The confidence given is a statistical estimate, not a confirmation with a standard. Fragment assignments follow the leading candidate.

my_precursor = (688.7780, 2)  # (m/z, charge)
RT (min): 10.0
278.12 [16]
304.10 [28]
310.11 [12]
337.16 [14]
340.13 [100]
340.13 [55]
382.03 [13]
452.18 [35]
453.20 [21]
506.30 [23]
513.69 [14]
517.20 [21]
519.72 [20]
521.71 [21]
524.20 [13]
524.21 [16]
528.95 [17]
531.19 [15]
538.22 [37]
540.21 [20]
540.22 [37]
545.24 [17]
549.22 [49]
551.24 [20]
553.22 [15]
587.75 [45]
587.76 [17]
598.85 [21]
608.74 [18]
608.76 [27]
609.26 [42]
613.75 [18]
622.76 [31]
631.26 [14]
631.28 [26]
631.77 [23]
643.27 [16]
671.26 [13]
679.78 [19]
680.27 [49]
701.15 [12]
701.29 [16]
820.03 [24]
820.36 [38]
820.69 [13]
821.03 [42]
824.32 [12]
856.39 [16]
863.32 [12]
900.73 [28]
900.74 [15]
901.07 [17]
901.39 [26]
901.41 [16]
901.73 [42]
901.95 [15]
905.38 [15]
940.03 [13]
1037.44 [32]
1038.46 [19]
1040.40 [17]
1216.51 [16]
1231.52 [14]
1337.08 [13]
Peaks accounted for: {"340.13": "b3+", "452.18": "y4+", "517.20": "internal YHTD", "524.21": "b5+", "540.21": "b10-H2O++", "549.22": "b10++", "553.22": "y5+", "587.75": "y10++", "613.75": "b11-H2O++", "622.76": "b11++", "631.26": "y11++", "679.78": "precursor-H2O++", "680.27": "precursor-NH3++", "701.29": "internal PSYHTD", "824.32": "b7+", "1037.44": "y9+", "1040.40": "b9+"}
Candidate: DSHPSYHTDGFN
Est. probability: 99%
Modified residues: none
Elemental formula: C59H77N17O22
Theoretical neutral mass: 1375.5429 Da
Mass error: -1.1 ppm
Explained intensity: 34%
Cleavages seen: 9 of 11
Protein: DnaJ homolog subfamily C member 5 (Dnajc5, P60904)
Organism: Mus musculus
Observed mass: 1375.541 Da
Stretches of unproven order: P4-S5, Y6-H7

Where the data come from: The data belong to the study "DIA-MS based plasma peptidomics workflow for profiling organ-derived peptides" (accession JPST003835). Origin (species): Mus musculus. Recorded for this sample: material: cerebellum; extract: endogenous peptide extract. Was there a digestion step? No, the peptides were measured without protease treatment. Measured on timsTOF HT.